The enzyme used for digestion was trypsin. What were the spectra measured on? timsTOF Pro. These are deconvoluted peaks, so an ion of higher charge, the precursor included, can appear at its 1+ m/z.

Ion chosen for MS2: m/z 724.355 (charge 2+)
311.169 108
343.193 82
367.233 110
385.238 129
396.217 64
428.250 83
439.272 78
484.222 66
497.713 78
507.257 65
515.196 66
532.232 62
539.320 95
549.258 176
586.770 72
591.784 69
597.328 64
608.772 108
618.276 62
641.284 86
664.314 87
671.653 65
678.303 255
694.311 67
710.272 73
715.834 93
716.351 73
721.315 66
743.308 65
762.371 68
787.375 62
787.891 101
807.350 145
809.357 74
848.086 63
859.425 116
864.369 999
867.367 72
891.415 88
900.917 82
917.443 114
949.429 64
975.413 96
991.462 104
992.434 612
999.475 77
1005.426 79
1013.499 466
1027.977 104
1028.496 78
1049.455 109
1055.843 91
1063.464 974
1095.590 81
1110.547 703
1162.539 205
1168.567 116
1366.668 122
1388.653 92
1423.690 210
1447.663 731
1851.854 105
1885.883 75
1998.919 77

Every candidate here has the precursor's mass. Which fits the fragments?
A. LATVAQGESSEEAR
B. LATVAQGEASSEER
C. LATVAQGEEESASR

Option C. Matches among the b and y ions: 8 for A, 8 for B and 10 for C.

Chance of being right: 0.99
Annotated peaks: 367.233 is b4-H2O, 385.238 is b4, 532.232 is y10++, 549.258 is y5, 678.303 is y6, 715.834 is parent-NH3++, 807.350 is y7, 864.369 is y8, 975.413 is y9-NH3, 992.434 is y9, 1028.496 is b10, 1063.464 is y10, 1162.539 is y11, 1168.567 is b12-H2O